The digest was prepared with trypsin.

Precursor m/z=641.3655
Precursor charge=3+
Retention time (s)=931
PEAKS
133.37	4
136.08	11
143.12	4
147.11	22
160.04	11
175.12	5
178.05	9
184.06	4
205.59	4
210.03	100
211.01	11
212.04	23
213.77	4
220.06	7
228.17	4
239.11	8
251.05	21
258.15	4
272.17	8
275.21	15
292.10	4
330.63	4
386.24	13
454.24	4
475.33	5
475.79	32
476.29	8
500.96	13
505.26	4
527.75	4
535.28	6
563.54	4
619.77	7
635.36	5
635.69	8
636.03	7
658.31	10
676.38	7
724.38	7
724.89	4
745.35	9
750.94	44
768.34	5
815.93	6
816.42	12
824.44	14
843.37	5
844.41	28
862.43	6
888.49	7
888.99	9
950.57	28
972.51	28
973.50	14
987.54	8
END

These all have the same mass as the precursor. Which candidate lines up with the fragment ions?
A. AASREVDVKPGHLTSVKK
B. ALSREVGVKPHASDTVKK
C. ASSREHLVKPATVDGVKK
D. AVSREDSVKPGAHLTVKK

Pick D, AVSREDSVKPGAHLTVKK. Ion matches (b and y): 4 for A, 6 for B, 4 for C and 14 for D.

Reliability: secure
Explained peaks: a2 = 143.12 | y1 = 147.11 | b3 = 258.15 | y2 = 275.21 | y4 = 475.33 | y9++ = 475.79 | b10++ = 535.28 | prec-H2O+++ = 635.36 | prec-NH3+++ = 635.69 | b6 = 658.31 | b14++ = 724.38 | b7 = 745.35 | b16-NH3++ = 815.93 | a8 = 816.42 | b16++ = 824.44 | b8 = 844.41 | b17++ = 888.49 | b17++ isotope = 888.99 | y9 = 950.57 | b9 = 972.51